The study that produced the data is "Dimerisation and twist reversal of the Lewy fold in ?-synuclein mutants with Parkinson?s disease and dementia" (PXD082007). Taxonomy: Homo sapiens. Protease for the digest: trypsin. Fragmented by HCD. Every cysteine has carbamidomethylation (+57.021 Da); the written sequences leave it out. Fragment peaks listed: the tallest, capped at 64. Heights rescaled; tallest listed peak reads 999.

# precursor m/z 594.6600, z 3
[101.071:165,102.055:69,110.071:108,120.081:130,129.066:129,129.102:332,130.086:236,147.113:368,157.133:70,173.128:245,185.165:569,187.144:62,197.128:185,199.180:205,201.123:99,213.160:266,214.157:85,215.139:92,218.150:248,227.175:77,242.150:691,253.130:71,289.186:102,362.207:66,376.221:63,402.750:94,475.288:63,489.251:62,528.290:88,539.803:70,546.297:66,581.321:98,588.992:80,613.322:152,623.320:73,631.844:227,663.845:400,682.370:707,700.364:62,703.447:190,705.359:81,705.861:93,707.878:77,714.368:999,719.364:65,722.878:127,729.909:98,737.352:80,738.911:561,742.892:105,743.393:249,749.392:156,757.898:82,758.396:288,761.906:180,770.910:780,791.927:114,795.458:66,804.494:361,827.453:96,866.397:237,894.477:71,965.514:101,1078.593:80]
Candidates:
1. GAILTTM[Oxidation]LATRNFSAAK, probability 0.99
Molecular formula: C77H132N22O24S | Theoretical neutral mass: 1780.9506 Da | Precursor error: +4.3 ppm | Explained intensity: 65% | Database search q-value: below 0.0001 | Measured neutral mass: 1780.958 Da | Residues the ladder does not order: G1-A2, T10-F13
Annotation: 147.113 [y1] | 218.150 [y2] | 289.186 [y3] | 376.221 [y4] | 894.477 [y8] | 965.514 [y9] | 1078.593 [y10] | 539.803 [y10^2] | 613.322 [y11^2] | 663.845 [y12^2] | 714.368 [y13^2] | 770.910 [y14^2] | 827.453 [y15^2] | 129.066 [b2] | 242.150 [b3] | 129.102 [y1-H2O] | 130.086 [y1-NH3] | 201.123 [y2-NH3] | 581.321 [y11-CH4SO^2] | 631.844 [y12-CH4SO^2] | 682.370 [y13-CH4SO^2] | 705.359 [y13-H2O^2] | 705.861 [y13-NH3^2] | 738.911 [y14-CH4SO^2] | 761.906 [y14-H2O^2] | 795.458 [y15-CH4SO^2] | 101.071 [a2] | 214.157 [a3] | 187.144 [int LT-CO] | 197.128 [int LT-H2O] | 199.180 [int IL-CO] | 215.139 [int LT] | 227.175 [int IL] | 120.081 [imm(F)]